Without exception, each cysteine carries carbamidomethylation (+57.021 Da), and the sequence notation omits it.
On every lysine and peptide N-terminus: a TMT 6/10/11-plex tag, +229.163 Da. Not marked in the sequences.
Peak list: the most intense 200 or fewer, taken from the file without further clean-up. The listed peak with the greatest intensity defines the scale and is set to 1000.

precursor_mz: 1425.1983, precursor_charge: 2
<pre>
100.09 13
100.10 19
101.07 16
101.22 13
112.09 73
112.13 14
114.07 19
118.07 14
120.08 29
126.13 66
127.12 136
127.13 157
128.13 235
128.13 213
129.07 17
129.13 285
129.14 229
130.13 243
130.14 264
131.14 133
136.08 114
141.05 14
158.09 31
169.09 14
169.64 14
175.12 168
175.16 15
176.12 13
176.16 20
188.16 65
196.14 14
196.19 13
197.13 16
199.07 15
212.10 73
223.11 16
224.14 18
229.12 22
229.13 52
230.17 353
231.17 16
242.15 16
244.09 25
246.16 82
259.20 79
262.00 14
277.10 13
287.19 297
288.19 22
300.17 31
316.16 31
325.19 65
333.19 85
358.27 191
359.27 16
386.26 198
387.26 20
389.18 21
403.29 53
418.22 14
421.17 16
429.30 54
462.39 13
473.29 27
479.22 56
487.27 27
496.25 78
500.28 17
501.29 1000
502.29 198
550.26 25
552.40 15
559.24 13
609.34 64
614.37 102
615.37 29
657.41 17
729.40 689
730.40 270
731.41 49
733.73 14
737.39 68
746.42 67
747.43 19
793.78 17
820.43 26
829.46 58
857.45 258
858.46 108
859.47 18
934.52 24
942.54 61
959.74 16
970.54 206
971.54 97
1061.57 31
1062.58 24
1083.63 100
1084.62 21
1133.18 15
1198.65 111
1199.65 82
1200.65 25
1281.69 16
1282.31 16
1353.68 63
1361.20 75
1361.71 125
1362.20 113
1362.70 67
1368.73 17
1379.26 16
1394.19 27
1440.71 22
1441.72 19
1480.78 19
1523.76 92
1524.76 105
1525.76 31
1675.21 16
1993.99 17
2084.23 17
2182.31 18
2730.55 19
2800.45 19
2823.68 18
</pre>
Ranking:
* GVDLDQLLDM(ox)SYEQLM(ox)QLYSAR (confidence 0.99)
Modifications: oxidation on M10 and oxidation on M16 | Molecular formula: C120[13C]4H198N29[15N]O42S2 | Calculated monoisotopic mass: 2848.3826 Da | Precursor mass error: -0.2 ppm | Protein: Small ribosomal subunit protein uS19 (Rps15, P62843) | Order taken from the database: M10-M16
Fragment matches:
501.29 b3
729.40 b5
230.17 intact tag
287.19 b1
129.13 reporter
730.40 b5 13C
130.14 reporter
857.45 b6
130.13 reporter
128.13 reporter
129.14 reporter
128.13 reporter
970.54 b7
386.26 b2
502.29 b3 13C
358.27 a2
175.12 y1
127.13 reporter
127.12 reporter
131.14 reporter
136.08 immonium Y
1198.65 b9
858.46 b6 13C
614.37 b4
1083.63 b8
971.54 b7 13C
333.19 y3
246.16 y2
1199.65 b9 13C
259.20 a1
496.25 y4
112.09 immonium R-NH3
737.39 y6
126.13 reporter
609.34 y5
1353.68 y11-CH4SO
942.54 a7
829.46 a6
479.22 y4-NH3
229.13 y2-NH3
731.41 b5 13C2
158.09 y1-NH3
1061.57 y9-CH4SO
316.16 y3-NH3
615.37 b4 13C
473.29 a3
820.43 y7-CH4SO
244.09 int(DQ)
1200.65 b9 13C2
229.12 int(DL)
288.19 b1 13C
1440.71 y12-CH4SO
1084.62 b8 13C
389.18 int(QLM(ox))
387.26 b2 13C
1441.72 y12-CH4SO 13C
859.47 b6 13C2
1368.73 b11-CH4SO
421.17 int(YEQ)
101.07 immonium Q
242.15 int(QL)
231.17 intact tag 13C
359.27 a2 13C
1281.69 b10-CH4SO
176.12 y1 13C

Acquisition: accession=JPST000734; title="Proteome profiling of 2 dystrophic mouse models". The sample derives from Mus musculus. Sample conditions: strain: C57BL/6 background; material: tibialis anterior muscle; health: mixed: healthy and Duchenne muscular dystrophy models; time: 16 weeks of age; multiplexed genotypes: wild type, mdx, mdx52 (3 mice each); fraction: IEF fraction 05. Enzyme: trypsin. The spectra come from Q Exactive, and fragmentation was by HCD.